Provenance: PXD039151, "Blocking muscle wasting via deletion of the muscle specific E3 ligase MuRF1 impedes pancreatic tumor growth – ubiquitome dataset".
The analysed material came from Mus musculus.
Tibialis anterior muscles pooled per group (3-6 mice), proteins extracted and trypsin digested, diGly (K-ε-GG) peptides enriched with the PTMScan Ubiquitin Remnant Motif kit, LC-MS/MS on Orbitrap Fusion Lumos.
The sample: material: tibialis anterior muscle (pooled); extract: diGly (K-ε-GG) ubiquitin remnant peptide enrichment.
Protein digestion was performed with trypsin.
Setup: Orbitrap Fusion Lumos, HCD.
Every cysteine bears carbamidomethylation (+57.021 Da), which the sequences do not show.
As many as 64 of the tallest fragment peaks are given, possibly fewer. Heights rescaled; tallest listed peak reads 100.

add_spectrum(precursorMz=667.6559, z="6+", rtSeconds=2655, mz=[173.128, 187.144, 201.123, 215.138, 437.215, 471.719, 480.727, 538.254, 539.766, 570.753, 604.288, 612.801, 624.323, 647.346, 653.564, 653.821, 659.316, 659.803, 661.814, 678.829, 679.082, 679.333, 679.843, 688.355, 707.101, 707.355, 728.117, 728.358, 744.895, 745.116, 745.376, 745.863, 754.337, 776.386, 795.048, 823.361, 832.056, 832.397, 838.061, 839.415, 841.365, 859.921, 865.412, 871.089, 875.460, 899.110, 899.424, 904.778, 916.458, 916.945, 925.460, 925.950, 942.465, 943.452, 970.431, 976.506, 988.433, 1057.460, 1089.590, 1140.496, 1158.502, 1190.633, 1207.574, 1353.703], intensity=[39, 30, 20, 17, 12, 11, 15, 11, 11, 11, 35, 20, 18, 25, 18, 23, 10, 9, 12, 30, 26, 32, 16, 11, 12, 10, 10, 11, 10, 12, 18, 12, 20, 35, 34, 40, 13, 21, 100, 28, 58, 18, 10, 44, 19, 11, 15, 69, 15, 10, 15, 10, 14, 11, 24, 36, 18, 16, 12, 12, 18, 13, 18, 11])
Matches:
  ADIHTTDSFSTLTVENCNRNDAGKYTLTVENNSGKK 90%
Modifications: only the fixed ones | Molecular formula: C166H266N50O63S | Theoretical neutral mass: 3999.8869 Da | Explained intensity: 56% | Cleavages seen: 17 of 35 | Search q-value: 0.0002 | Protein: Titin (Ttn, A2ASS6) | Measured neutral mass: 3999.892 Da | Residues whose order the peaks leave open: A1-H4, T6-D7, S10-T11, N16-K24, N31-K36
Fragment ions: 173.128 internal TV-CO; 187.144 internal TL-CO; 201.123 internal TV; 215.138 internal TL; 437.215 b4; 538.254 b5; 647.346 y6; 745.376 b14 2+; 754.337 b7; 776.386 y7; 795.048 y21 3+; 823.361 b8-H2O; 838.061 y22 3+; 841.365 b8; 871.089 y23 3+; 875.460 y8; 904.778 y24 3+; 942.465 y25 3+; 970.431 b9-H2O; 976.506 y9; 988.433 b9; 1057.460 b10-H2O; 1089.590 y10; 1158.502 b11-H2O; 1190.633 y11; 1353.703 y12